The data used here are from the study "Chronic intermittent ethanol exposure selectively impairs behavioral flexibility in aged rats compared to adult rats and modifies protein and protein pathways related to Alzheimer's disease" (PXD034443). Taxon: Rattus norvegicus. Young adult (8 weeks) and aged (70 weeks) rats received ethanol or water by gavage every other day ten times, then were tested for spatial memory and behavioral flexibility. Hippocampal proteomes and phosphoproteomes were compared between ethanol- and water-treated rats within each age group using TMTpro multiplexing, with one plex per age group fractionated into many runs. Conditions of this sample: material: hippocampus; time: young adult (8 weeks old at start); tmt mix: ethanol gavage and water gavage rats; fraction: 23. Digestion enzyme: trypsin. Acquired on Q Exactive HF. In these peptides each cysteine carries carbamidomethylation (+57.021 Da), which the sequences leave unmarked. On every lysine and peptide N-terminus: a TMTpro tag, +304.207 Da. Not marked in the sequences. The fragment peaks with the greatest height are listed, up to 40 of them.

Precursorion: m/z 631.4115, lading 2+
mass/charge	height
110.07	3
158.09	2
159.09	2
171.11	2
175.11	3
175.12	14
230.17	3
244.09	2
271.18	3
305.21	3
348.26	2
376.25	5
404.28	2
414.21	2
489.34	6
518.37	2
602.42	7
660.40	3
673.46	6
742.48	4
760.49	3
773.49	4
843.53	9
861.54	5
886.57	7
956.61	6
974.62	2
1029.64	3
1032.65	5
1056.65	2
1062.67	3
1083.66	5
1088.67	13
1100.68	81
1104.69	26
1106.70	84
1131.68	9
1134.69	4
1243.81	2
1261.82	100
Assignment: ALIASTILR
Conf.: 0.99
Also possible: n/a
Share of listed intensity explained: 43%
Neutral mass: 1260.808 Da
Order taken from the database: none
Fragment assignments:
- 158.09: y1-NH3
- 175.12: y1
- 271.18: y2-NH3
- 305.21: tag ion
- 348.26: a1
- 376.25: b1
- 489.34: b2
- 602.42: b3
- 660.40: y6
- 673.46: b4
- 742.48: b5-H2O
- 760.49: b5
- 773.49: y7
- 843.53: b6-H2O
- 861.54: b6
- 886.57: y8
- 956.61: b7-H2O
- 974.62: b7
- 1261.82: prec